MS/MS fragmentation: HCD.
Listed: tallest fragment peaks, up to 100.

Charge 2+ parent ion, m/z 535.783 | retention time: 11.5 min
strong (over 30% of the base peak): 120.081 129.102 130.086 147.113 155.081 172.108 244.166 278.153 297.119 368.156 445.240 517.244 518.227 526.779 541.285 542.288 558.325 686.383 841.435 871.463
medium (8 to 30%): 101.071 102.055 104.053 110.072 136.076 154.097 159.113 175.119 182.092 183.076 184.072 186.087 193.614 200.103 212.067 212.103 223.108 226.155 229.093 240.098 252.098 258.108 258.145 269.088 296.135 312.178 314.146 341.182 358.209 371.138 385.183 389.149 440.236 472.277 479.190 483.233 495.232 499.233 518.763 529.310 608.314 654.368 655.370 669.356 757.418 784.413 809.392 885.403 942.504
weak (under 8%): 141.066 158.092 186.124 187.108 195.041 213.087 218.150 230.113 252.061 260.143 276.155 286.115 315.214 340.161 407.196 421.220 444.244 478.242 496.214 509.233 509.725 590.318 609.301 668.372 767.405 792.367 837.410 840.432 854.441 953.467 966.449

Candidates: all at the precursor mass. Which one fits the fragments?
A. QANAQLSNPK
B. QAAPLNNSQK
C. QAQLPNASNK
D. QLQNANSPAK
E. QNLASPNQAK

A - QANAQLSNPK.

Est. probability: 0.99
Identified fragments:
ion	m/z
a_1	101.071
y_1-H2O	129.102
y_1-NH3	130.086
y_1	147.113
int(AN-CO)	158.092
a_2	172.108
b_2-H2O	182.092
b_2-NH3	183.076
int(AN)	186.087
b_2	200.103
int(NP)	212.103
y_2-H2O	226.155
y_2	244.166
b_3-H2O	296.135
b_3-NH3	297.119
b_3	314.146
y_3-NH3	341.182
y_3	358.209
b_4-NH3	368.156
b_4	385.183
y_4	445.240
b_5-H2O	495.232
b_5-NH3	496.214
precursor-H2O++	526.779
y_5	558.325
b_6-H2O	608.314
b_6-NH3	609.301
y_6-H2O	668.372
y_6-NH3	669.356
y_6	686.383
y_7	757.418
b_8-H2O	809.392
y_8-NH3	854.441
y_8	871.463
y_9	942.504